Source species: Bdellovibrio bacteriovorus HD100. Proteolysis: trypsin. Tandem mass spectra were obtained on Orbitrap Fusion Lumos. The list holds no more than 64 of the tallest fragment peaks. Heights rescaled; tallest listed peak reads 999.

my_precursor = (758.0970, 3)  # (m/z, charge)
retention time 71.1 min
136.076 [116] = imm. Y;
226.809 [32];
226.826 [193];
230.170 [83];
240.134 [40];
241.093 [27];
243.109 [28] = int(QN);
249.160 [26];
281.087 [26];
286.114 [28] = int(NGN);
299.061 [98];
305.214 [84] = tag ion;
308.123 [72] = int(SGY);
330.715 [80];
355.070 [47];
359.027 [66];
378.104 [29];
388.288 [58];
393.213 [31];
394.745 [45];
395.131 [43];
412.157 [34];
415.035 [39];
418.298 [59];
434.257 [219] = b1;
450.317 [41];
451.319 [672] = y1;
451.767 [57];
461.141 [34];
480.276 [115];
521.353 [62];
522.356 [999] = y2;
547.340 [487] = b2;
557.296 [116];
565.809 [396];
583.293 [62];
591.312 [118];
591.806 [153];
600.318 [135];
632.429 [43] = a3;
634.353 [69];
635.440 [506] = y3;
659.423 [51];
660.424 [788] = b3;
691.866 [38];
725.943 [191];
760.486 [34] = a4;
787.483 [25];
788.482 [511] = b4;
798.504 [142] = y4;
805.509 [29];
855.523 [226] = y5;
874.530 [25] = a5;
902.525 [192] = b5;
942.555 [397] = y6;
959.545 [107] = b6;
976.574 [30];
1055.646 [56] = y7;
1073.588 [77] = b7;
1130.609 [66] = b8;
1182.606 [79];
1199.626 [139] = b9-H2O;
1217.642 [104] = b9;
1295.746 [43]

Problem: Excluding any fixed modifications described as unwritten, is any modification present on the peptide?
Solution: Yes, the peptide carries a TMTpro tag on the N-terminus and a TMTpro tag on K16.

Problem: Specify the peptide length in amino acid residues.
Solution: 16 residues long.

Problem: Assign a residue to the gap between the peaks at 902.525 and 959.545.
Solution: That is a gap of 57.020, so it matches glycine (G) (residue mass 57.021).

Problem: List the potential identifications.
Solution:
1) (tmtpro)-EIIQNGNGSISGYLAK(tmtpro) (confidence 0.99)

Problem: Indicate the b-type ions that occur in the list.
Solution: b1, b2, b3, b4, b5, b6, b7, b8 and b9.

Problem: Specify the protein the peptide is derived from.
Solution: Putative regulator for granula-associated protein (Bd0223, Q6MR75), residues 89 to 104.